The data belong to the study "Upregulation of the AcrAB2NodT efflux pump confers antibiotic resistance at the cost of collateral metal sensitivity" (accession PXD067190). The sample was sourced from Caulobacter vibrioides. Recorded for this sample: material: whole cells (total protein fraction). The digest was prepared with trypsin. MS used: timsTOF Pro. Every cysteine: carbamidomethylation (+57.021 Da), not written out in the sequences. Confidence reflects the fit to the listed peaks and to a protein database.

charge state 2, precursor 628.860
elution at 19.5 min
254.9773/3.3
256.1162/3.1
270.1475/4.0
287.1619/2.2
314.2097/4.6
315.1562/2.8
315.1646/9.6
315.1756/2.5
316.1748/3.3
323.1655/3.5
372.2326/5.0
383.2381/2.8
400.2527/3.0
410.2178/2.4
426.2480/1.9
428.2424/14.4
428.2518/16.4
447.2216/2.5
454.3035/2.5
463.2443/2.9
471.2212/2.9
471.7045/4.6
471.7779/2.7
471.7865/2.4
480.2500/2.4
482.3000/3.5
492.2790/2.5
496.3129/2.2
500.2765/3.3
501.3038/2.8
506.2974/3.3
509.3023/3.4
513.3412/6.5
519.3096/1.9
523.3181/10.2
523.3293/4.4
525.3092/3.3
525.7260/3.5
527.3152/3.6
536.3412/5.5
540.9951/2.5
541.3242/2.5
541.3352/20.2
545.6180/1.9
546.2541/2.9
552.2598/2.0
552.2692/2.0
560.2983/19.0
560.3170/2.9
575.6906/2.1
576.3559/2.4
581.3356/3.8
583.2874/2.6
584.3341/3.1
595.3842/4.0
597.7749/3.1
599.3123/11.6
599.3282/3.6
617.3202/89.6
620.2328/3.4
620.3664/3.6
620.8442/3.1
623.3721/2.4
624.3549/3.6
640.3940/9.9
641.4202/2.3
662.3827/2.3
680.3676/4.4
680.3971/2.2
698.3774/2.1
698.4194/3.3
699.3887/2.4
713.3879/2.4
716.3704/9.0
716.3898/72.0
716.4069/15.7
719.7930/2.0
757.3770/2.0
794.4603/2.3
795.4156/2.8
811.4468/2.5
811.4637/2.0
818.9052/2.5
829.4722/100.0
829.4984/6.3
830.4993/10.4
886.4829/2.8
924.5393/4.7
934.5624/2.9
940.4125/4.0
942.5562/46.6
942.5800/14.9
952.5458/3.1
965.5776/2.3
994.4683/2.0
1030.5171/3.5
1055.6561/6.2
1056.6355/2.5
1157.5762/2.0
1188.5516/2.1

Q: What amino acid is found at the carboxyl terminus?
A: K, that is, lysine.

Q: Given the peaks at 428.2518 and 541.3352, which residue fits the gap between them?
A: Peak-to-peak difference 113.0834; matches leucine or isoleucine (L/I), residue mass 113.0841.

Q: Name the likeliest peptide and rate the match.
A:
1) SNILLVGPTGTGK: almost certain

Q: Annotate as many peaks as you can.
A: {"463.2443": "y5", "560.2983": "y6", "617.3202": "y7", "716.3898": "y8", "829.4722": "y9", "942.5562": "y10", "471.7865": "y10²⁺", "1055.6561": "y11", "315.1646": "b3", "428.2518": "b4", "541.3352": "b5", "640.3940": "b6", "794.4603": "b8", "952.5458": "b10", "599.3123": "y7-H2O", "698.3774": "y8-H2O", "811.4637": "y9-H2O", "924.5393": "y10-H2O", "519.3096": "y11-H2O²⁺", "523.3293": "b5-H2O", "623.3721": "b6-NH3", "680.3971": "b7-NH3", "400.2527": "a4", "454.3035": "int NILL"}

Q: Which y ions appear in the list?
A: y5, y6, y7, y8, y9, y10 and y11.

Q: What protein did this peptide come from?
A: ATP-dependent Clp protease ATP-binding subunit ClpX (clpX, P0CAU2), residues 112 to 124.

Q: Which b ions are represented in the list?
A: b3, b4, b5, b6, b8 and b10.

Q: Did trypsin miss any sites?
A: No, none.